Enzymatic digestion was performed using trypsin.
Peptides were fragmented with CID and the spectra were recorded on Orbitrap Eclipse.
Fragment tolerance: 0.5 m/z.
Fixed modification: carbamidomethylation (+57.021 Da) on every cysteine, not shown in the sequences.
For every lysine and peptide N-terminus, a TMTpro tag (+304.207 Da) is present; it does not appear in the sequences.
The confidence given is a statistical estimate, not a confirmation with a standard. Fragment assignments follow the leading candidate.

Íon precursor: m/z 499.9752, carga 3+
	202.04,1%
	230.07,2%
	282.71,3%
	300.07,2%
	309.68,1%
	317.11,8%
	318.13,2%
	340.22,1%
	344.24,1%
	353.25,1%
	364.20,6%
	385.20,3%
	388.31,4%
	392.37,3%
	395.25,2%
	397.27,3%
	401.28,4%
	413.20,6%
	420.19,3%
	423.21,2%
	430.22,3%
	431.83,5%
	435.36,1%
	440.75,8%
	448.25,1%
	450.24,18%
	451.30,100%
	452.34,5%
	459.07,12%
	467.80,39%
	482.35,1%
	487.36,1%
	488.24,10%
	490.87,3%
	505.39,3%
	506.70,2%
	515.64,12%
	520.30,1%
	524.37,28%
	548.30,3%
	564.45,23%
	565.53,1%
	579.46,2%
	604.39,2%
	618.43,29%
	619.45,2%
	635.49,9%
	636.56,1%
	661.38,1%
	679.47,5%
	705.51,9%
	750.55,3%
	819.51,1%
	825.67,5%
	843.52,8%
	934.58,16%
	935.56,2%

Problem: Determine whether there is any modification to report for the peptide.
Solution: Negative.

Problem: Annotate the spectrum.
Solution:
y1 +K	451.30
y2 +L	564.45
y2 2+	282.71
y3 +D	679.47
y4 2+ +N	397.27
y5 2+ +S	440.75
b1 +S	392.37
b2 +L	505.39
b3 +L	618.43
b4 +S	705.51
b5 +N	819.51
b6 +D	934.58
b6 2+	467.80
b7 2+ +L	524.37
y4-H2O 2+	388.31
y5-H2O 2+	431.83
b5-H2O 2+	401.28
b6-H2O 2+	459.07
a1	364.20
y1 M+1	452.34
y2 M+1	565.53
b3 M+1	619.45
b6 M+1	935.56

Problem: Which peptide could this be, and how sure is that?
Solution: SLLSNDLK (99%)

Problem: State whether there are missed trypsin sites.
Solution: No missed sites.

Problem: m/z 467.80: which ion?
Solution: The peak at m/z 467.80 is the ion b6 2+, which here means the first 6 residues (SLLSND), charge 2+.